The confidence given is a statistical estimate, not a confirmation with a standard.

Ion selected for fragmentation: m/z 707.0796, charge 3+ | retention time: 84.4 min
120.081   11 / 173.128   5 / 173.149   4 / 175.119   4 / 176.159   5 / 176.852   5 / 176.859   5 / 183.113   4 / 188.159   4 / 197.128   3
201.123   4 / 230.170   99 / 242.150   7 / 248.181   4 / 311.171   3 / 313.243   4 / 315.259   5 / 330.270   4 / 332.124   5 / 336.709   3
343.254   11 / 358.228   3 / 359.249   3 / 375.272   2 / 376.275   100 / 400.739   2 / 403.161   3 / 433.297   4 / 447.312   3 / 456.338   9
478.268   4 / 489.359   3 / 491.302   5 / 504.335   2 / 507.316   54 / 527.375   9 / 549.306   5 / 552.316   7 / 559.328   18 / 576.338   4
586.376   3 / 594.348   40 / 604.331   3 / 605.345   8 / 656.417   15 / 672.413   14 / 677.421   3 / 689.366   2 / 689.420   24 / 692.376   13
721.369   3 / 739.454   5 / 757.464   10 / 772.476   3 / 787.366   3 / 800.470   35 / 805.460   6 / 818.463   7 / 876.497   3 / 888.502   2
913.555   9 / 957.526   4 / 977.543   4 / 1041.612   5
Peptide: (tmt)-LSELQIQVTALSNDK(tmt) as its M+2 isotope
Certainty: confident, 99%
Elemental formula: C87[13C]8H163N21[15N]2O30 | Calculated monoisotopic mass: 2116.2145 Da | Backbone bonds with an ion: 13 of 14 | Source protein: Paramyosin (A0A286QYA2) | Measured neutral mass: 2118.217 Da (M+2 peak) | Order not shown by the fragments: S2-E3
Identified fragments: 376.28 -> y1, 491.30 -> y2, 605.35 -> y3, 692.38 -> y4, 805.46 -> y5, 876.50 -> y6, 977.54 -> y7, 343.25 -> b1, 559.33 -> b3, 672.41 -> b4, 800.47 -> b5, 913.56 -> b6, 1041.61 -> b7, 359.25 -> y1-NH3, 315.26 -> a1, 772.48 -> a5, 230.17 -> tag ion

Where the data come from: The sample material stems from Haliotis discus hannai. Recorded for this sample: run type: fraction series; material: cerebral ganglion; time of day: 00:00 (group D) and 12:00 (group L) mixed in TMT set. Peptides were produced with trypsin as the protease. Run on LTQ FT, fragmented with HCD.